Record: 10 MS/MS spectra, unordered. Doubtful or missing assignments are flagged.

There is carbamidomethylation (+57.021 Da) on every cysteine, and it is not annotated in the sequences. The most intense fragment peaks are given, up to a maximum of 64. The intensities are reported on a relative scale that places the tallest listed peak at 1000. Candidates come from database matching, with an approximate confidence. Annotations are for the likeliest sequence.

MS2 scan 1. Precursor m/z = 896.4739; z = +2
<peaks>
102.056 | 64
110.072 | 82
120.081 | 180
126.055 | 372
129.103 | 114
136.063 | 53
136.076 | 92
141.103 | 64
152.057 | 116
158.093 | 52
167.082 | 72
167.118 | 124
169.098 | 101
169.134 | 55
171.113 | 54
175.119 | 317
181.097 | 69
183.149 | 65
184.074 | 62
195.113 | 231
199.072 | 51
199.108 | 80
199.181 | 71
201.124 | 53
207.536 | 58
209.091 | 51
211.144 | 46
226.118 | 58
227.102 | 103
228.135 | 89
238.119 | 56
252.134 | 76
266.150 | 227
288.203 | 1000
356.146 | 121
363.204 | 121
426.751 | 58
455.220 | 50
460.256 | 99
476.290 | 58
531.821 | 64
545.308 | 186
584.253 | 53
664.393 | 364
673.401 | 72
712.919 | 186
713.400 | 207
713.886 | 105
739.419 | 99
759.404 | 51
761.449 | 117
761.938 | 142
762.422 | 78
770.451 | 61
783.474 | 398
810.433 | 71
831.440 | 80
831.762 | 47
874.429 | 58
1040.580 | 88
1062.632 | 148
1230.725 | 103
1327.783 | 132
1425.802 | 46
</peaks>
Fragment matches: y2 = 288.203, y7 = 783.474, y13-H3PO4++ = 664.393, y1 = 175.119, internal PPA = 266.150, y14-H3PO4++ = 712.919, y10-H3PO4 = 1062.632, y13-H3PO4 = 1327.783, internal PPPA = 363.204, y15-H3PO4++ = 761.449, y12-H3PO4 = 1230.725, internal PPPPA = 460.256, b3-H2O = 252.134, y15++ = 810.433, y10-H3PO4++ = 531.821, internal PPAPL = 476.290, y8-H3PO4++ = 426.751, y1-NH3 = 158.093
Top hit: ATPPPPAPLS(+79.97)PGLIDLR
Confidence in the match: 99%
Also possible: none
Calculated mass: 1790.9332 Da
Mass error: +0.0 ppm
Precursor neutral mass: 1790.933 Da

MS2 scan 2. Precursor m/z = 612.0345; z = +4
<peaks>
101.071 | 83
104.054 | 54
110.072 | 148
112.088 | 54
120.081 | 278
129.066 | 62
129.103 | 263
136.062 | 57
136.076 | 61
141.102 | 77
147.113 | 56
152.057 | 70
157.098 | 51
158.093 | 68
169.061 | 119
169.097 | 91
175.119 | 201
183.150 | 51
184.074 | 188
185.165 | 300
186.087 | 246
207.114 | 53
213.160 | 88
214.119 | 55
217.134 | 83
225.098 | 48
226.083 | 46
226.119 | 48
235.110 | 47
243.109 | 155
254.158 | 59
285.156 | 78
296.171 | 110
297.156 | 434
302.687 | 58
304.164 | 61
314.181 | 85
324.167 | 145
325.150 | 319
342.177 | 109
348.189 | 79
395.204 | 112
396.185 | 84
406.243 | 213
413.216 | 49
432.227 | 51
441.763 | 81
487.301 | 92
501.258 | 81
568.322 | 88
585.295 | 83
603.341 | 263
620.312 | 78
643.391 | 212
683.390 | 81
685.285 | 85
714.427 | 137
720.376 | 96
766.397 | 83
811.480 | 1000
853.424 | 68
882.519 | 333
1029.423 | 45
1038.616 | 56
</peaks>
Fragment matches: a2 = 185.165, imm(F) = 120.081, y1 = 175.119, imm(H) = 110.072, b2 = 213.160, b6-NH3++ = 314.181, y5 = 685.285, y1-NH3 = 158.093, y2 = 304.164, imm(R-NH3) = 112.088, y9 = 1029.423
Top hit: LVGFARS(+79.97)PPPSLNGTADHDEER
Confidence in the match: 45%
Also possible: LVGFARSPPPS(+79.97)LNGTADHDEER (prob. 15%)
Precursor neutral mass: 2444.109 Da

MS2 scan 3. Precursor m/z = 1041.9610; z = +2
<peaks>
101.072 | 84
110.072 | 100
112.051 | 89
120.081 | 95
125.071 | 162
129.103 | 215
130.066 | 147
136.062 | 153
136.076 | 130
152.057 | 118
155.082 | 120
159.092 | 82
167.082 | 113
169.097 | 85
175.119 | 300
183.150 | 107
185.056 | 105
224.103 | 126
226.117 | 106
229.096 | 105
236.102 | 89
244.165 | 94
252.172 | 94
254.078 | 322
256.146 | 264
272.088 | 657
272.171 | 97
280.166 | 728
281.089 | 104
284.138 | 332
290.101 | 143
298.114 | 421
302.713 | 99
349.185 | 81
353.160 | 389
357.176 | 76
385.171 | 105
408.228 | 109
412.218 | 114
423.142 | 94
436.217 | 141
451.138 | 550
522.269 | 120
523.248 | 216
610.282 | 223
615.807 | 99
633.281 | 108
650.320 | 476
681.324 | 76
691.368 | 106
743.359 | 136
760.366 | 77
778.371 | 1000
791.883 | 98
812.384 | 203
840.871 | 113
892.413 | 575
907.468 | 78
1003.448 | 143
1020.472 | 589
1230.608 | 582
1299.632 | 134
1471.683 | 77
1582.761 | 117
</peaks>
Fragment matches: y8 = 778.371, b3-H2O = 272.088, y10 = 1020.472, y12 = 1230.608, y9 = 892.413, internal PWS(+79.97) = 451.138, y13-H3PO4++ = 650.320, internal PW = 284.138, y1 = 175.119, internal PW-CO = 256.146, y6 = 610.282, y5 = 523.248, b3 = 290.101, y10-NH3 = 1003.448, y4 = 436.217, y14-H3PO4++ = 743.359, y13-H3PO4 = 1299.632, y15-H3PO4 = 1582.761, y15++ = 840.871, b4-H2O = 385.171, b2-H2O = 185.056, y12++ = 615.807, y15-H3PO4++ = 791.883, internal PA = 169.097, imm(Q) = 101.072, imm(W) = 159.092, y3 = 349.185, y8-H2O = 760.366, y7 = 681.324
Top hit: DSSIPWS(+79.97)PIQNPASSSSSR
Confidence in the match: 99%
Also possible: none
Calculated mass: 2081.9055 Da
Mass error: +0.9 ppm
Precursor neutral mass: 2081.907 Da

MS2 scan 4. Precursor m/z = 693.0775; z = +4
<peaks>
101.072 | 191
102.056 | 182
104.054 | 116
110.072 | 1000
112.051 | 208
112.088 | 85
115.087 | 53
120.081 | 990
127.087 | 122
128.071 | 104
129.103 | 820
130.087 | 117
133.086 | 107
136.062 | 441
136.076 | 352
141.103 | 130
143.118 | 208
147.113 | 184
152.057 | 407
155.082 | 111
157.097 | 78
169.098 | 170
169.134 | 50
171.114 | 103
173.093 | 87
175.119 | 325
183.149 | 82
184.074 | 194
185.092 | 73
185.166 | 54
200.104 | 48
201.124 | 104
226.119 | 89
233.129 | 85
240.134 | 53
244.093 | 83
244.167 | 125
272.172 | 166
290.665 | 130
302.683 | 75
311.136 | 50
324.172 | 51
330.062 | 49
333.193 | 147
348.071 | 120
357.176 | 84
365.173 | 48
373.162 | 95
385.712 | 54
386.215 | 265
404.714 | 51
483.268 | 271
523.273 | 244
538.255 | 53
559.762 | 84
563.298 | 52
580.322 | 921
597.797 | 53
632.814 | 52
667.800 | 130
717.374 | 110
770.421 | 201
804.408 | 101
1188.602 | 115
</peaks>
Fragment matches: imm(H) = 110.072, imm(F) = 120.081, imm(Y) = 136.076, y1 = 175.119, y8 = 770.421, imm(Q) = 101.072, y2 = 272.172, imm(M) = 104.054, y12 = 1188.602, b6++ = 373.162, imm(R-NH3) = 112.088, y8++ = 385.712, b6-H3PO4++ = 324.172
Top hit: RAS(+79.97)VHNMNTSQFKPYGTPGSSGIPR
Confidence in the match: 55%
Also possible: none
Precursor neutral mass: 2768.281 Da

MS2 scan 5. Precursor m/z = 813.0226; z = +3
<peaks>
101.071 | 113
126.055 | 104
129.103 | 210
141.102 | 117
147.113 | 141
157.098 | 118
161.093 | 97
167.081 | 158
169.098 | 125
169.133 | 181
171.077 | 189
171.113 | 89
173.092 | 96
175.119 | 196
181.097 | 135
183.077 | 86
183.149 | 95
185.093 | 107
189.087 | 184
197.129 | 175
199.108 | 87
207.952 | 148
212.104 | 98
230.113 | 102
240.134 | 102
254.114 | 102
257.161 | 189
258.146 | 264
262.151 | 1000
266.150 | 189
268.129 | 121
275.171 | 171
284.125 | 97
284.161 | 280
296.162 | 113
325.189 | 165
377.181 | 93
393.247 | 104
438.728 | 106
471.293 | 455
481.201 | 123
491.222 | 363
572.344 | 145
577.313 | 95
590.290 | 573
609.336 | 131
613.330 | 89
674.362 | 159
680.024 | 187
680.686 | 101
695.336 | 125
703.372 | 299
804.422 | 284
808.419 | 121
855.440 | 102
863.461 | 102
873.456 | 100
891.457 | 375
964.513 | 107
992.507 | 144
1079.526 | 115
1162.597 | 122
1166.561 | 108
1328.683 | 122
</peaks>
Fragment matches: y2 = 262.151, y5 = 590.290, y8 = 891.457, y4 = 491.222, y6 = 703.372, y7 = 804.422, y1 = 175.119, y9 = 992.507, b7-H3PO4 = 695.336, b8-H3PO4 = 808.419, y10 = 1079.526, imm(Q) = 101.071, y11 = 1166.561, y8-H2O = 873.456, b3-H2O = 284.125, a2 = 173.092, y3 = 377.181, b2-H2O = 183.077
Top hit: EATQS(+79.97)PVLT(+79.97)PSSSTSTLVNDSR
Confidence in the match: 65%
Also possible: EATQS(+79.97)PVLTPS(+79.97)SSTSTLVNDSR (prob. 15%); EAT(+79.97)QSPVLT(+79.97)PSSSTSTLVNDSR (prob. 10%)
Precursor neutral mass: 2436.046 Da

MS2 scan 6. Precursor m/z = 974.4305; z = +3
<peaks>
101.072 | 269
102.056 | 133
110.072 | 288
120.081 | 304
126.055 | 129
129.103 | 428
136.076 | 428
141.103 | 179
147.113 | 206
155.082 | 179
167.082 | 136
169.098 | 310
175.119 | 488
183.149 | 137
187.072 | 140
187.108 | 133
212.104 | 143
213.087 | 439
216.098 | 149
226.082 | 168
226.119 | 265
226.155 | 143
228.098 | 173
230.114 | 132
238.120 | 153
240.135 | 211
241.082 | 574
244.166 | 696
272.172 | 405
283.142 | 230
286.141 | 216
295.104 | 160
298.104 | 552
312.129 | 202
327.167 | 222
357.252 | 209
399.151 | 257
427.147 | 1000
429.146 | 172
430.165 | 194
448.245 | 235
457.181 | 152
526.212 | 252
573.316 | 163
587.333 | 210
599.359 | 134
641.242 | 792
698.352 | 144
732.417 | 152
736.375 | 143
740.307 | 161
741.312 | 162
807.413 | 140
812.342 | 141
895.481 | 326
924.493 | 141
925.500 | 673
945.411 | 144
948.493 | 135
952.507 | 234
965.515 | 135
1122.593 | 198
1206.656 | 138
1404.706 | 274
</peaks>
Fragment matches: y1 = 175.119, imm(Y) = 136.076, imm(F) = 120.081, imm(H) = 110.072, y15 = 1404.706, a1 = 101.072, b3-H2O = 312.129, b2-NH3 = 226.082, y7 = 573.316, y8 = 736.375, y9 = 807.413, imm(E) = 102.056
Top hit: QNSY(+79.97)PPTEGYHYPGQFPAAYAGGAAAR
Confidence in the match: 15%
Also possible: QNS(+79.97)YPPTEGYHYPGQFPAAYAGGAAAR (prob. 15%); QNSYPPTEGY(+79.97)HYPGQFPAAYAGGAAAR (prob. 10%); QNSYPPTEGYHY(+79.97)PGQFPAAYAGGAAAR (prob. 10%)
Precursor neutral mass: 2920.270 Da

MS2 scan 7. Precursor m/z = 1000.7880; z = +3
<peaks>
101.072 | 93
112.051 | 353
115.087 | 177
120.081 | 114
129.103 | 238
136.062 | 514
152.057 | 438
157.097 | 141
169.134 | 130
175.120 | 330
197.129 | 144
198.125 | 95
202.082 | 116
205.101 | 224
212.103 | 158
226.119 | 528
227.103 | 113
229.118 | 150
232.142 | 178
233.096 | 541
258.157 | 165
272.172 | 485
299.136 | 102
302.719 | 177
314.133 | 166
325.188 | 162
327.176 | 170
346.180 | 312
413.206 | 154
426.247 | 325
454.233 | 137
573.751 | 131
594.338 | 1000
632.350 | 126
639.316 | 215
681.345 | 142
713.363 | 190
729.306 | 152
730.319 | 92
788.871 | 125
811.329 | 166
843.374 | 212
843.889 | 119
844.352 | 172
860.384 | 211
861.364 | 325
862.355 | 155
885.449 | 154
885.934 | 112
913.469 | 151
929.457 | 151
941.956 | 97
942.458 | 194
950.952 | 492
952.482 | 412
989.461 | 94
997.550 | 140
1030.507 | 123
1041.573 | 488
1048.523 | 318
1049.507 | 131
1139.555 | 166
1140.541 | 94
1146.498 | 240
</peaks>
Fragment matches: y5 = 594.338, b2 = 233.096, y2 = 272.172, y1 = 175.120, y10-H3PO4 = 1048.523, b3 = 346.180, y10 = 1146.498, a2 = 205.101, internal PQVENA = 639.316, internal PQV = 325.188, internal EPQV = 454.233, y10++ = 573.751, internal PNS = 299.136, imm(Q) = 101.072
Top hit: TMILTNSNDPEPQVENAPNSSS(+79.97)PPQPR
Confidence in the match: 40%
Also possible: TMILTNSNDPEPQVENAPNSS(+79.97)SPPQPR (prob. 10%); TMILTNSNDPEPQVENAPNS(+79.97)SSPPQPR (prob. 10%)
Precursor neutral mass: 2999.342 Da

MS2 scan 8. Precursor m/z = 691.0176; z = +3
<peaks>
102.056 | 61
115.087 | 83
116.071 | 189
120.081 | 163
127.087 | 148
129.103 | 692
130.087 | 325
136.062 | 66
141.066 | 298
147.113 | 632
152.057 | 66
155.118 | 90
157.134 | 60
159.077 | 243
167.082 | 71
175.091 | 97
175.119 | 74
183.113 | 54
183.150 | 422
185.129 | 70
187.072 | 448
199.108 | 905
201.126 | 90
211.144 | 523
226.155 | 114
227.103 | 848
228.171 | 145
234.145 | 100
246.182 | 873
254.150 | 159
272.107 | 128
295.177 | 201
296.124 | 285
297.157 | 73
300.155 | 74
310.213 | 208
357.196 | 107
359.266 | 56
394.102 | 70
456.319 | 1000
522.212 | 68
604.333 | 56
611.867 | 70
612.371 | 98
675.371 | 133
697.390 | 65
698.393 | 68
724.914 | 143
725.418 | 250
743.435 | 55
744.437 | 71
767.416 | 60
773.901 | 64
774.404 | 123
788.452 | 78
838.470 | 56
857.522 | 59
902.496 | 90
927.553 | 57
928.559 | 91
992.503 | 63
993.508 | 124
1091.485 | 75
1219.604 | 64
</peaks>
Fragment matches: y4 = 456.319, y2 = 246.182, y1-H2O = 129.103, y1 = 147.113, b2 = 187.072, y1-NH3 = 130.087, y7-H2O = 725.418, a2 = 159.077, internal PIV = 310.213, y2-H2O = 228.171, b3 = 300.155, internal PES(+79.97) = 394.102, imm(E) = 102.056, y9 = 927.553, y3 = 359.266, y7 = 743.435
Top hit: ADLPEPES(+79.97)PKALATDPIVK
Confidence in the match: 90%
Also possible: none
Calculated mass: 2070.0286 Da
Mass error: +1.1 ppm
Precursor neutral mass: 2070.031 Da

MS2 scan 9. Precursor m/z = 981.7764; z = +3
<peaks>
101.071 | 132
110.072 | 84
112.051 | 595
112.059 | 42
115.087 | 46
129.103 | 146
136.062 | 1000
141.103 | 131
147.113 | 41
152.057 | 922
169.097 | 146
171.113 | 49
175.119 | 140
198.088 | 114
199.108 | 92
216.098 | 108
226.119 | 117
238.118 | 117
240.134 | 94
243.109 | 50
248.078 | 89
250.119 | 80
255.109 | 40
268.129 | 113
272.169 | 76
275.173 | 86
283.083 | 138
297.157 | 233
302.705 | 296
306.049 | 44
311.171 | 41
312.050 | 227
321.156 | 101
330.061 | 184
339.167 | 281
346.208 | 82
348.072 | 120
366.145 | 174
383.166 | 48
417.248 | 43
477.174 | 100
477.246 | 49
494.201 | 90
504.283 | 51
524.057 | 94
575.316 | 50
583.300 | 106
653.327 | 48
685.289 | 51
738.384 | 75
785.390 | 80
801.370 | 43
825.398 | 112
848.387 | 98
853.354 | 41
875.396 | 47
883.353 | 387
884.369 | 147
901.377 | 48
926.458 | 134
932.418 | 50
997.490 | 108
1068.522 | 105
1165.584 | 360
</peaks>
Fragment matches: y13 = 1165.584, y1-H2O = 129.103, y10 = 926.458, imm(Q) = 101.071, y9 = 825.398, y11 = 997.490, y13++ = 583.300, y12 = 1068.522, y3 = 275.173, y4 = 346.208, y8 = 738.384, y6 = 504.283, y7 = 575.316, b9 = 932.418, y15-H3PO4++ = 653.327, y17++ = 801.370, y5 = 417.248, y1 = 147.113
Top hit: TSSASQQNQNPAQPTS(+79.97)APAATSYASAAGAK
Confidence in the match: 65%
Also possible: TSSASQQNQNPAQPT(+79.97)SAPAATSYASAAGAK (prob. 20%)
Precursor neutral mass: 2942.307 Da

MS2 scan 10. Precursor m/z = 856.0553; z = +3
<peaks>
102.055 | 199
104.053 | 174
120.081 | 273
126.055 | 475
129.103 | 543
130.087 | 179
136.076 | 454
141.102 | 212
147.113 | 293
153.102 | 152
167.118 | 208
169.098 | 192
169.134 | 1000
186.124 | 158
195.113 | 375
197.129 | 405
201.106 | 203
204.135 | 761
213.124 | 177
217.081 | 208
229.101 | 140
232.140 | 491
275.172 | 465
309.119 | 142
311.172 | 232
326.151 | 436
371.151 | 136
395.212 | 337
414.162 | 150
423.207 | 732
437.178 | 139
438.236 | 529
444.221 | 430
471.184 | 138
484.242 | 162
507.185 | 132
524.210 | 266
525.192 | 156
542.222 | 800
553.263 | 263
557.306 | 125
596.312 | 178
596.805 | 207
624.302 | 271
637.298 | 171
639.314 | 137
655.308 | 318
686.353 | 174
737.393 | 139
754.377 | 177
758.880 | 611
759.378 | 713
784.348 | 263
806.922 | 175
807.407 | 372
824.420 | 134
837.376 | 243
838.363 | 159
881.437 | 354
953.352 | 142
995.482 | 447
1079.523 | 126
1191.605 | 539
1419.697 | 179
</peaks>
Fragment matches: internal PV-CO = 169.134, b6-H3PO4 = 542.222, y2 = 204.135, internal PPPM = 423.207, y15++ M+1 = 759.378, y15++ = 758.880, y1-H2O = 129.103, y12 = 1191.605, y4 = 438.236, y3 = 275.172, imm(Y) = 136.076, y10 = 995.482, internal PV = 197.129, internal PP = 195.113, y16++ = 807.407, y9 = 881.437, b7-H3PO4 = 655.308, y1 = 147.113, y6 = 624.302, b8-H3PO4 = 784.348, y5 = 553.263, internal PVN = 311.172, internal AP-CO = 141.102, internal PP-CO = 167.118, b2 = 217.081, internal PM-CO = 201.106, imm(E) = 102.055, internal AP = 169.098, y1-NH3 = 130.087, y14 = 1419.697, y12++ = 596.312, imm(M) = 104.053, y2-H2O = 186.124, b4-H3PO4 = 414.162, internal PM = 229.101, y7 = 737.393, b5-H3PO4 = 471.184, y8 = 824.420
Top hit: SES(+79.97)QGAIEAPPPMPVNGSLADYAGK
Confidence in the match: 90%
Also possible: S(+79.97)ESQGAIEAPPPMPVNGSLADYAGK (prob. 10%)
Calculated mass: 2565.1458 Da
Mass error: -0.7 ppm
Precursor neutral mass: 2565.144 Da

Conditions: Sampled organism(s): Neurospora crassa. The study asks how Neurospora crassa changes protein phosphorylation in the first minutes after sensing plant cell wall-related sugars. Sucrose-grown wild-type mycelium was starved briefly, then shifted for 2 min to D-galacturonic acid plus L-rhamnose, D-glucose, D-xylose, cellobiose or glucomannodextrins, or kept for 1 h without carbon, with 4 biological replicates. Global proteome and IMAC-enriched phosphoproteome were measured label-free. Protease for the digest: trypsin. The experiment used Q Exactive as its mass spectrometer.